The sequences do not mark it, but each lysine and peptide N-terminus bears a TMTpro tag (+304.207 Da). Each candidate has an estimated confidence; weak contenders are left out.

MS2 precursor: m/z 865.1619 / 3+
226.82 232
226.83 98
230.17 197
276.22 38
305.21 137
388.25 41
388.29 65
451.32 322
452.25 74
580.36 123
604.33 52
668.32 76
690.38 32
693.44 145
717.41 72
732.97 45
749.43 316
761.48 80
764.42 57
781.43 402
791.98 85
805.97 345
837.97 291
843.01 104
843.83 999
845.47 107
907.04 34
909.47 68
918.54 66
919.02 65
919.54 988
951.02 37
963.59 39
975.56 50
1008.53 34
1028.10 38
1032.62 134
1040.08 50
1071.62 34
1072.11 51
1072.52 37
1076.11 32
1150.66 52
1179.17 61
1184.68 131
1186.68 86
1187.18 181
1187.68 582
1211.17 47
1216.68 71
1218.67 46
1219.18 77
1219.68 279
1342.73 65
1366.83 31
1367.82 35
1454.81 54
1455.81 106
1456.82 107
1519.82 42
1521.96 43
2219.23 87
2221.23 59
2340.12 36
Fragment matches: 843.83 precursor-CH4SO³⁺ | 919.54 y5 | 781.43 b8²⁺ | 451.32 y1 | 837.97 b9²⁺ | 693.44 y3 | 305.21 tag ion | 1032.62 y6 | 580.36 y2 | 845.47 b5-CH4SO | 843.01 y9²⁺ | 761.48 y8²⁺ | 668.32 b3 | 452.25 b1 | 717.41 b4-CH4SO | 909.47 b5 | 604.33 b3-CH4SO | 732.97 y7²⁺ | 1521.96 y8 | 963.59 y11²⁺ | 1028.10 y12²⁺ | 1072.52 b6 | 951.02 b11²⁺ | 1008.53 b6-CH4SO | 907.04 y10²⁺ | 1071.62 y13²⁺
Possible sequences:
- M(ox)SELQYGKIPELEK (very high)
Modified residues: oxidation on M1
Molecular formula: C98[13C]21H196N20[15N]6O34S
Calculated mass: 2592.4655 Da
Explained intensity: 53%
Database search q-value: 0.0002

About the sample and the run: Enzyme used for proteolysis: trypsin. Measured on Orbitrap Fusion Lumos.